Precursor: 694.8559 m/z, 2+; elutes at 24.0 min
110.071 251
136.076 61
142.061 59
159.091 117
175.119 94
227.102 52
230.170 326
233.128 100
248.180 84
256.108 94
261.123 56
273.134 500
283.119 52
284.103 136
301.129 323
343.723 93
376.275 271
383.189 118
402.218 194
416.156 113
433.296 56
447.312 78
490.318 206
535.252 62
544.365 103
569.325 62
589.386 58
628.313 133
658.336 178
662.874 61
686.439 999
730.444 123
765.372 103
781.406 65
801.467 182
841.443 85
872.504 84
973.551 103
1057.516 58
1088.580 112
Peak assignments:
- y1, 376.275
- y2, 490.318
- y3, 589.386
- y4, 686.439
- y5, 801.467
- y6, 872.504
- y7, 973.551
- y8, 1088.580
- b2, 301.129
- b3, 416.156
- b2-H2O, 283.119
- b2-NH3, 284.103
- a2, 273.134
- int. ADPV, 383.189
- imm(W), 159.091
- cleaved tag, 230.170
Likeliest peptide: NWDTADPVNK[TMT6plex] [very high, 99%]
PTMs: a TMT 6/10/11-plex tag on K10 | Chemical formula: C58[13C]4H94N15[15N]O20 | Monoisotopic mass: 1387.6935 Da | Bonds covered: 8 of 9 | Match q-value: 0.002 | Species: Oceanidesulfovibrio marinus | Order taken from the database: N1-W2

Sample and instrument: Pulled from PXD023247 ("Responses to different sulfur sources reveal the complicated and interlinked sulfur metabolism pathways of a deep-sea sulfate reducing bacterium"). Species of origin: Oceanidesulfovibrio marinus. Conditions of this sample: run type: fraction series; strain: CS1; material: cells. Peptides were generated by digestion with trypsin. Precursors were fragmented using HCD; instrument: Q Exactive Plus.